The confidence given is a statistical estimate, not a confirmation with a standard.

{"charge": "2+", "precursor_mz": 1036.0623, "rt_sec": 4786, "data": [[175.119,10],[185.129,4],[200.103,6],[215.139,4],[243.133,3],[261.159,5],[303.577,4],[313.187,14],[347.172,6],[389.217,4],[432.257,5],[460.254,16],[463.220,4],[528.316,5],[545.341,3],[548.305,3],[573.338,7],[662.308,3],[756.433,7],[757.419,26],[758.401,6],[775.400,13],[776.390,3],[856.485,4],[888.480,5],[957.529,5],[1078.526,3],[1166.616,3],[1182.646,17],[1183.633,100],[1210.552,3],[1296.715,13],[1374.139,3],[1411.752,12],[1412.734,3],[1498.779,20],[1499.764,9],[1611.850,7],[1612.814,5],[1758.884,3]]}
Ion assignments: 175.119 (y1 +R), 389.217 (y3 +VN[Deamidated]), 757.419 (y7), 856.485 (y8 +V), 957.529 (y9 +T), 1183.633 (y11 +PE), 1296.715 (y12 +I), 1498.779 (y14 +SD), 185.129 (b2 +IA), 313.187 (b3 +Q), 460.254 (b4 +F), 573.338 (b5 +L), 775.400 (b7 +SD), 888.480 (b8 +I), 1411.752 (b13), 1611.850 (b15 +LS), 1166.616 (y11-NH3), 545.341 (a5), 200.103 (internal AQ), 261.159 (internal FL), 347.172 (internal AQF), 463.220 (internal FLSD)
Match: IAQFLSDIPETVPLSAVN[Deamidated]R (90%)
Calculated mass: 2070.0997 Da
Mass error: +5.0 ppm
Share of listed intensity explained: 77%
Bond coverage: 13 of 18
Protein: Acetyl-CoA acyltransferase 1 (ACAA1, Q3ZC41)
Residues: 103-121
Species: Bos taurus
Observed mass: 2070.110 Da

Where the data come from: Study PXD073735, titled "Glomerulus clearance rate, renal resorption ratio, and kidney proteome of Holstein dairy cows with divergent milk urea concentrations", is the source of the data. Sample from Bos taurus. Enzyme used for proteolysis: trypsin. The measurements were made on Q Exactive HF.